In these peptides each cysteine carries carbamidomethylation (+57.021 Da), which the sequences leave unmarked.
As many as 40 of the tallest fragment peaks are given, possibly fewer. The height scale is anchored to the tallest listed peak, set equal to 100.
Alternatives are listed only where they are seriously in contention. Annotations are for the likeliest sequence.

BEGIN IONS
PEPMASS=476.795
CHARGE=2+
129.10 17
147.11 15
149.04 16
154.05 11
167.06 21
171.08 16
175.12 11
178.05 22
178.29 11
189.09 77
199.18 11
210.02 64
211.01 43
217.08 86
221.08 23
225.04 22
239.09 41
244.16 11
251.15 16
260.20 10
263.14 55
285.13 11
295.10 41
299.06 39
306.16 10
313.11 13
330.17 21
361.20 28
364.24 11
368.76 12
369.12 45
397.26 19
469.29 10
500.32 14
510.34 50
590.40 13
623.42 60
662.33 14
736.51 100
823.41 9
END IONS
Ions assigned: 147.11: y_1+ +K, 260.20: y_2+ +L, 397.26: y_3+ +H, 510.34: y_4+ +L, 623.42: y_5+ +L, 736.51: y_6+ +L, 368.76: y_6++, 217.08: b_2+ +SE, 330.17: b_3+ +L, 129.10: y_1-H2O+, 189.09: a_2+, 251.15: int(LH), 364.24: int(LLH)
Sequence: SELLLHLK (confidence 0.99)
Chemical formula: C44H77N11O12 | Calculated monoisotopic mass: 951.5753 Da | Matched intensity: 44% | Cleavages seen: 6 of 7 | Species: Mus musculus | Precursor neutral mass: 951.575 Da

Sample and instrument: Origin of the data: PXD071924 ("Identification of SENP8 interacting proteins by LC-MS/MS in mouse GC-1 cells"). The sample was taken from Mus musculus. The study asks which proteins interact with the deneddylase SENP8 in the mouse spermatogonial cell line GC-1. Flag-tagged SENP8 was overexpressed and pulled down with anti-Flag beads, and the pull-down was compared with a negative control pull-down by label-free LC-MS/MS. Experimental condition: strain: GC-1 spermatogonial cell line; material: cell lysate; genotype: Flag-SENP8 overexpression; extract: anti-Flag immunoprecipitation, in-gel digest. Digestion: trypsin. Data were collected on Orbitrap Fusion Lumos. Note that fragments of known charge are reported as if singly charged.